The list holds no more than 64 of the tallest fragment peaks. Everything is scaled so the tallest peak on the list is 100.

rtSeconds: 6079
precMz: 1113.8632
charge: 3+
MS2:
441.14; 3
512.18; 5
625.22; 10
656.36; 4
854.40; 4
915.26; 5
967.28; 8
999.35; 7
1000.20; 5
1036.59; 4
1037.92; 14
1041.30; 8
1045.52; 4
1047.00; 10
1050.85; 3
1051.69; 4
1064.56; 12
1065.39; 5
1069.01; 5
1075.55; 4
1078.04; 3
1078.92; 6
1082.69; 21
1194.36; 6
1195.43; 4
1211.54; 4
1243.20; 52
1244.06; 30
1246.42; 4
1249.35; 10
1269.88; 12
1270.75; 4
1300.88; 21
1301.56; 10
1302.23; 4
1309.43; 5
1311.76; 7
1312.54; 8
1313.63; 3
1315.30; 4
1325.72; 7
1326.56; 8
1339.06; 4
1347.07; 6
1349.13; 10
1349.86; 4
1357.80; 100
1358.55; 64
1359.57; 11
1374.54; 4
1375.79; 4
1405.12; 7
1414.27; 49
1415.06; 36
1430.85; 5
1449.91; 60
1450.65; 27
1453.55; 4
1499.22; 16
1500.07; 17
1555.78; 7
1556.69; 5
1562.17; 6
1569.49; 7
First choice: VEIVAINDPFIDLNYM[Oxidation]VYMFQYDSTHGK with an M+1 precursor
Estimated confidence: highly likely
Modified residues: oxidation on M16
Elemental formula: C153H224N34O46S2
Explained intensity: 58%
Bonds covered: 11 of 27
Precursor neutral mass: 3338.568 Da (M+1 peak)
Stretches of unproven order: V1-E2, P9-I11, L13-M19, F20-T25, H26-K28
Annotated peaks:
1357.80,y22^2+
1358.55,y11-H2O
1449.91,y24^2+
1243.20,y20^2+
1414.27,y23^2+
1300.88,y21^2+
1082.69,y9
1500.07,b25^2+
1499.22,y25^2+
1064.56,y17^2+
1359.57,y11-H2O 13C
625.22,b6
1326.56,b12
1555.78,y26^2+
1211.54,b11
1339.06,b22-H2O^2+
854.40,b8
441.14,b4

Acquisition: Enzyme used for proteolysis: trypsin. Note that fragmentation was by CID. The fragment scans are low resolution (about ±0.5 m/z).